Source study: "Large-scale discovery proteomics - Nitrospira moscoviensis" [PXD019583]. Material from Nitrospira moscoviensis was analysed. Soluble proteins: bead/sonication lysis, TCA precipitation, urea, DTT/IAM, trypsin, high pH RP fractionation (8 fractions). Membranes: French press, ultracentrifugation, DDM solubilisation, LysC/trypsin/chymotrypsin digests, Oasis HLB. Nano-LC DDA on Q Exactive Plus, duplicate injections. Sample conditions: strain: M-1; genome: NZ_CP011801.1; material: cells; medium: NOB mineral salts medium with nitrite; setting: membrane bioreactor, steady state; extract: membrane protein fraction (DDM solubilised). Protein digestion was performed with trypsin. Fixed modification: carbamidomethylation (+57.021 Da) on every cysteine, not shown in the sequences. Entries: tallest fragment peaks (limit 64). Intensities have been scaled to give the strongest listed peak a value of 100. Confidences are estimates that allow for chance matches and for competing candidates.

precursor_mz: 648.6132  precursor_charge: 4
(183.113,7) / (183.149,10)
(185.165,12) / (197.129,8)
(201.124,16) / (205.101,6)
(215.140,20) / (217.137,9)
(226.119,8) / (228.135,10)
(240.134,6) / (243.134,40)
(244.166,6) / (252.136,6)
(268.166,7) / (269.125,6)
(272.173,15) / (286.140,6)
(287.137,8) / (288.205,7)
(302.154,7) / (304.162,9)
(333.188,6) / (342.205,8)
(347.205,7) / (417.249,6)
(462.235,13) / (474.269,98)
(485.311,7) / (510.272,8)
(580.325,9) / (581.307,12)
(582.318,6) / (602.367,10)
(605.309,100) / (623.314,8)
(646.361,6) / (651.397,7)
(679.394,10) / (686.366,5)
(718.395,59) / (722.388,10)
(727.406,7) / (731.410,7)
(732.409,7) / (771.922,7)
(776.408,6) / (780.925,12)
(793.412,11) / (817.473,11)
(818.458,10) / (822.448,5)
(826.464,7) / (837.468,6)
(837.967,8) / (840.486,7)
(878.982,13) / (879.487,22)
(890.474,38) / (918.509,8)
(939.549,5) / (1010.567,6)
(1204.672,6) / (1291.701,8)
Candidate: IEVQKEIVQHSPTALTVIMGLER (confidence 99%)
PTMs: none
Formula: C114H195N31O35S
Calculated mass: 2590.4153 Da
Error: +3.3 ppm
Bond coverage: 14 of 22
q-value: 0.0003
Protein: Band 7 domain-containing protein (NITMOv2_1147, A0A0K2G9F0)
Location: 244-266
Neutral mass: 2590.424 Da
Ion assignments:
mz,ion
605.309,y5
474.269,y4
718.395,y6
243.134,b2
879.487,b16-NH3++
215.140,a2
201.124,internal-TV
878.982,b16-H2O++
780.925,b14++
228.135,internal-VQ
304.162,y2
342.205,b3
837.967,b15++ iso1
1291.701,b11
287.137,y2-NH3
918.509,y8
840.486,b7
302.154,internal-IMG
771.922,b14-H2O++
727.406,b6
183.113,internal-TV-H2O
646.361,b11++
286.140,internal-SPT
1204.672,b10
417.249,y3
837.468,b15++
939.549,b8
686.366,b12-NH3++